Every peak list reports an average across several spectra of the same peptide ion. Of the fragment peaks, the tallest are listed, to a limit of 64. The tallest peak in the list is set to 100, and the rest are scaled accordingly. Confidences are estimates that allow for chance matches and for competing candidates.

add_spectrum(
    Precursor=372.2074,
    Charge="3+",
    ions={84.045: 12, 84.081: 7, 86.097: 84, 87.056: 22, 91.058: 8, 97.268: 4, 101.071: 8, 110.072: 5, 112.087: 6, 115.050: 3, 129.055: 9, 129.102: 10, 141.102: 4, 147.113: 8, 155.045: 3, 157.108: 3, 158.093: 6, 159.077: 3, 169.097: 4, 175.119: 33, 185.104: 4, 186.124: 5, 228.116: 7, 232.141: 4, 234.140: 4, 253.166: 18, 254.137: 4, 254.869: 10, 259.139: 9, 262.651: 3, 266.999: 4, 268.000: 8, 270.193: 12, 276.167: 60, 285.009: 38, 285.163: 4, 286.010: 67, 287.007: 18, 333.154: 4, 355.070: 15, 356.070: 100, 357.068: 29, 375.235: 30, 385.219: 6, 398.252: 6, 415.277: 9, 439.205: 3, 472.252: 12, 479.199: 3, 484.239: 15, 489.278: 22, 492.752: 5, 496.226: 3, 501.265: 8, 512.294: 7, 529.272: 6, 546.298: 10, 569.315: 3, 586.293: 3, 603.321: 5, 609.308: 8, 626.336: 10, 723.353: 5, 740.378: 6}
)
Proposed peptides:
  IRQNGGNVTR [0.99]
Elemental formula: C44H79N19O15
Calculated mass: 1113.6003 Da
Protein: Lactoylglutathione lyase (gloA, P0AC81)
Location: 89-98
Taxon: Escherichia coli
Order not fixed by the main ion series: none
Fragment assignments:
* 84.045 = immonium Q-17
* 86.097 = immonium L/I
* 87.056 = immonium N
* 101.071 = immonium Q
* 112.087 = immonium R-17
* 115.050 = internal-GG
* 157.108 = y1-18
* 158.093 = y1-17
* 175.119 = y1
* 253.166 = b2-17
* 259.139 = y2-17
* 270.193 = b2
* 276.167 = y2
* 285.163 = b5^2
* 375.235 = y3
* 398.252 = b3
* 472.252 = y4-17
* 489.278 = y4
* 492.752 = y9-17^2
* 501.265 = y9^2
* 512.294 = b4
* 529.272 = y5-17
* 546.298 = y5
* 569.315 = b5
* 586.293 = y6-17
* 603.321 = y6
* 609.308 = b6-17
* 626.336 = b6
* 723.353 = b7-17
* 740.378 = b7

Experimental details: The specimen is from Escherichia coli. Fragment ions were generated by HCD.